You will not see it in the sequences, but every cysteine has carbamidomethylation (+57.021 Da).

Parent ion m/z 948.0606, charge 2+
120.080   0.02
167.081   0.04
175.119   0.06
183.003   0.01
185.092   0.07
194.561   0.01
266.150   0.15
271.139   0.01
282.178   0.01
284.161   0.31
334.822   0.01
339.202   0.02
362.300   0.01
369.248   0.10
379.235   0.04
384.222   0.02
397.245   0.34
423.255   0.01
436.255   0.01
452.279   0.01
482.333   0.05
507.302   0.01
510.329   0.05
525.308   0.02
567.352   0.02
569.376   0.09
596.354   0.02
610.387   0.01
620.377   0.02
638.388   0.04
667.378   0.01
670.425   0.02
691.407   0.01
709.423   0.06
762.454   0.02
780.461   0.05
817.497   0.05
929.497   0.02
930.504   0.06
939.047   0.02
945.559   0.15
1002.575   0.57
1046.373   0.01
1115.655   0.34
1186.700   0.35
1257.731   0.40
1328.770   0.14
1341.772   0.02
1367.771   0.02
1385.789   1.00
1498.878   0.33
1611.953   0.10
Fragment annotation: 175.119 is y1; 569.376 is y5; 670.425 is y6; 817.497 is y7; 945.559 is y9; 1002.575 is y10; 1115.655 is y11; 1186.700 is y12; 1257.731 is y13; 1328.770 is y14; 1385.789 is y15; 1498.878 is y16; 1611.953 is y17; 185.092 is b2; 284.161 is b3; 397.245 is b4; 510.329 is b5; 567.352 is b6; 638.388 is b7; 709.423 is b8; 780.461 is b9; 1367.771 is y15-H2O; 167.081 is b2-H2O; 266.150 is b3-H2O; 379.235 is b4-H2O; 620.377 is b7-H2O; 691.407 is b8-H2O; 762.454 is b9-H2O; 369.248 is a4; 482.333 is a5; 939.047 is prec-H2O²⁺; 271.139 is internal GAAA; 120.080 is F immonium
Proposed peptides:
- PSVLIGAAAIGGAFTPAILR | 0.99
Modifications: none
Formula: C88H147N23O23
Bonds covered: 14 of 19

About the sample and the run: The study's record names Spodoptera frugiperda and Trichoplusia ni. Digestion protease: trypsin. Where isotope peaks gave a fragment's charge, it was converted to its singly charged m/z.